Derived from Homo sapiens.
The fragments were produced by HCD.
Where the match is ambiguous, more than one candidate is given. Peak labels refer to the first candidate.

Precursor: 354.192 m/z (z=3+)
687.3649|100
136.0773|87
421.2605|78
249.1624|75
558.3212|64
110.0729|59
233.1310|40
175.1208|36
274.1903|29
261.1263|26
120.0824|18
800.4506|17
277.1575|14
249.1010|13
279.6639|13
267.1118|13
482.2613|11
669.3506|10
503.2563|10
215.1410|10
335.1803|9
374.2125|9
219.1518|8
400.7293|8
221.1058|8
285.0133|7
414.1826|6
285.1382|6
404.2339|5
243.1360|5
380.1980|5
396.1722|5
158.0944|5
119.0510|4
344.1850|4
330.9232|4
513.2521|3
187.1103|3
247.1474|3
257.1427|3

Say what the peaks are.
  175.1208 y1
  274.1903 y2
  421.2605 y3
  558.3212 y4
  279.6639 y4^2
  687.3649 y5
  344.1850 y5^2
  800.4506 y6
  400.7293 y6^2
  482.2613 y7^2
  261.1263 b2
  374.2125 b3
  503.2563 b4
  158.0944 y1-NH3
  404.2339 y3-NH3
  233.1310 a2
  215.1410 internal-IQ[Deamidated]-CO
  219.1518 internal-FV-CO
  243.1360 internal-IQ[Deamidated]
  247.1474 internal-FV
  249.1624 internal-YI-CO
  257.1427 internal-HF-CO
  267.1118 internal-Q[Deamidated]H
  277.1575 internal-YI
  285.1382 internal-HF
  380.1980 internal-IQ[Deamidated]H
  414.1826 internal-Q[Deamidated]HF
  513.2521 internal-Q[Deamidated]HFV
  110.0729 imm H
  120.0824 imm F
  136.0773 imm Y

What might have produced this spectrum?
  PYIQ[Deamidated]HFVR (prob. 0.99)

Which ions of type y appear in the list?
y1, y2, y3, y4, y5, y6 and y7.

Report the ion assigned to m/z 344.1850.
For m/z 344.1850, the assignment is y5^2: the last 5 residues (QHFVR), charge 2+.